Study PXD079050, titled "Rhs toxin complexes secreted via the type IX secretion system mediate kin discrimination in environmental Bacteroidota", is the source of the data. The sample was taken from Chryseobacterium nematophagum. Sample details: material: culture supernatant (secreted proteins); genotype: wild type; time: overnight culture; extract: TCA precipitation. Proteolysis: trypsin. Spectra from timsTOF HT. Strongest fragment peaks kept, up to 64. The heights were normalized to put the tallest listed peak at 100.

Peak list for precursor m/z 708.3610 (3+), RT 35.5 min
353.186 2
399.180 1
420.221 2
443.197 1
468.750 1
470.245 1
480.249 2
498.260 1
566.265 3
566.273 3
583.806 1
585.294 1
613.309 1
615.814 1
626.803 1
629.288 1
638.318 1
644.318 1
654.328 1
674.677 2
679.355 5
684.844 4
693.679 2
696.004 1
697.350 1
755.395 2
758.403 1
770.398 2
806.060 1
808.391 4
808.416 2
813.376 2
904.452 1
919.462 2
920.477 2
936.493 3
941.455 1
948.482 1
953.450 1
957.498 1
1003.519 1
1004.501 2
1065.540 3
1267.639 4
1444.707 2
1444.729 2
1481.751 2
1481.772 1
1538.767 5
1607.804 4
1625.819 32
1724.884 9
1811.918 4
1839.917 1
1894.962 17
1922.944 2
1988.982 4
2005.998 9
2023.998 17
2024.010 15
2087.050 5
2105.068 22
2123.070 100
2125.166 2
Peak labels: 566.265 [y5]; 679.355 [y6]; 808.391 [y7]; 936.493 [y8]; 468.750 [y8++]; 1065.540 [y9]; 1267.639 [y11]; 684.844 [y12++]; 1481.751 [y13]; 1538.767 [y14]; 1625.819 [y15]; 1724.884 [y16]; 1811.918 [y17]; 1894.962 [y18]; 2023.998 [y19]; 399.180 [b4]; 498.260 [b5]; 585.294 [b6]; 755.395 [b8]; 957.498 [b10]; 1444.707 [b14]; 919.462 [y8-NH3]; 1607.804 [y15-H2O]; 2005.998 [y19-H2O]; 480.249 [b5-H2O]; 770.398 [b15-H2O++]; 2123.070 [parent]
Best match: VET(-h2o)SVSGLTTTEKELNGYGR (55%); alternatively VE(-h2o)TSVSGLTTTEKELNGYGR (20%); alternatively VETS(-h2o)VSGLTTTEKELNGYGR (10%)
Protein's organism: Chryseobacterium nematophagum
Measured neutral mass: 2122.061 Da